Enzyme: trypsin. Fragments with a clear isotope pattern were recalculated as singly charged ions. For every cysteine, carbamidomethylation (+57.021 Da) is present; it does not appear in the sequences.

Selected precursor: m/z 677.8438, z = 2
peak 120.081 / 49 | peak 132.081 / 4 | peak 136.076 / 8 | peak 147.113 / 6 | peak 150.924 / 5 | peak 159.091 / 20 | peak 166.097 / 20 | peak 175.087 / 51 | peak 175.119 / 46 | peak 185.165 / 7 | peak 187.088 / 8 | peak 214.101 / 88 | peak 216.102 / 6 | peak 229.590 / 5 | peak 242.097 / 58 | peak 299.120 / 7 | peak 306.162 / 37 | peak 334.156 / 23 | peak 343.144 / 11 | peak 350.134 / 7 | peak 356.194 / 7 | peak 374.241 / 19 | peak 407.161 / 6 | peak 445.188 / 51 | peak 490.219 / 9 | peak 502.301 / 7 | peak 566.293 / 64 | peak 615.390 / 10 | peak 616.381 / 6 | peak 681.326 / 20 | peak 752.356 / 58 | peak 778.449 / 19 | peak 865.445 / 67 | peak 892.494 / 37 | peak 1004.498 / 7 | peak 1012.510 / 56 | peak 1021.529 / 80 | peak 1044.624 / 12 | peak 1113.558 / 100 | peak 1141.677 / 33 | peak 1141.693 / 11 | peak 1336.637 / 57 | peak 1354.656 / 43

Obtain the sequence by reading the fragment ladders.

In neutral form, the 2+ precursor at m/z 677.8438 has a mass of 1353.673 Da.

y ladder from the C-terminus, baseline water + proton = 19.018:
y1 147.113: +128.095 = K
y3 374.241: +227.128 = tentatively A + R, or L/I + N, or Q + V, order unknown
y4 502.301: +128.060 = Q
y5 615.390: +113.089 = L/I
y6 778.449: +163.059 = Y
y7 892.494: +114.045 = N
y8 1021.529: +129.035 = E
MH+ - last y ion: 333.15 = tentatively F + W, order unknown

The steps fix [gap 333.15]ENYLQ[gap 227.128]K, where a mass stands for residues that they leave open. I and L are not distinguished.

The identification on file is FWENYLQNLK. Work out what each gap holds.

FW weighs 333.148, for the gap of 333.15.
NL weighs 227.127, for the gap of 227.128.
The whole peptide comes to 1353.672 Da, against 1353.673 measured.

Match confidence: almost certain, 99%
What each peak is:
| m/z | ion |
|---|---|
| 120.081 | immonium F |
| 136.076 | immonium Y |
| 147.113 | y1 |
| 159.091 | immonium W |
| 306.162 | a2 |
| 334.156 | b2 |
| 356.194 | int. LQN |
| 374.241 | y3 |
| 407.161 | int. ENY |
| 445.188 | b3-H2O |
| 502.301 | y4 |
| 615.390 | y5 |
| 778.449 | y6 |
| 892.494 | y7 |
| 1021.529 | y8 |